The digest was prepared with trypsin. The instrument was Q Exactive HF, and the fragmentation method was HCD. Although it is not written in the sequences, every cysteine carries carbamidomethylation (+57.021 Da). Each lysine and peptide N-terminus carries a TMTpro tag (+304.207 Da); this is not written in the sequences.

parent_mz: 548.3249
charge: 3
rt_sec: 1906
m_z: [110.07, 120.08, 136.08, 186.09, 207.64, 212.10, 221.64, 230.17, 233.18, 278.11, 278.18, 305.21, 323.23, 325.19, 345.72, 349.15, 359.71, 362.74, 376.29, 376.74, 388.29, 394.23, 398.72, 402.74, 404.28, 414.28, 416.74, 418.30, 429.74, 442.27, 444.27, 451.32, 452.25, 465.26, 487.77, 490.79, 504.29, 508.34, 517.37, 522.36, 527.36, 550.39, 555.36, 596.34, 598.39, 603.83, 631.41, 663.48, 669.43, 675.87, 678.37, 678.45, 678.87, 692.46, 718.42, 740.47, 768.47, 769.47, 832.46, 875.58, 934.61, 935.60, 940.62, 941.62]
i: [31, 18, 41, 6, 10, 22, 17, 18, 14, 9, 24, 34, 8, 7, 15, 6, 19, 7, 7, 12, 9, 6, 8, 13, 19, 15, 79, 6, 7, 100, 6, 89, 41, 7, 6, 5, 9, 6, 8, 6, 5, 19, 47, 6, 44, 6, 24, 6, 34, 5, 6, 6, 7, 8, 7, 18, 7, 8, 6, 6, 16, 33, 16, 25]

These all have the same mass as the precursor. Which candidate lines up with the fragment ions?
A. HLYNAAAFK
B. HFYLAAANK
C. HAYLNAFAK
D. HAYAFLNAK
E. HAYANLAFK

A - HLYNAAAFK.

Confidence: 0.99
Explained peaks:
  110.07 H immonium
  120.08 F immonium
  136.08 Y immonium
  186.09 NA internal
  221.64 b1++
  278.11 YN internal
  278.18 b2++
  305.21 tag ion
  349.15 YNA internal
  359.71 b3++
  414.28 a1
  416.74 b4++
  442.27 b1
  451.32 y1
  452.25 b5++
  487.77 b6++
  527.36 a2
  555.36 b2
  598.39 y2
  669.43 y3
  718.42 b3
  740.47 y4
  832.46 b4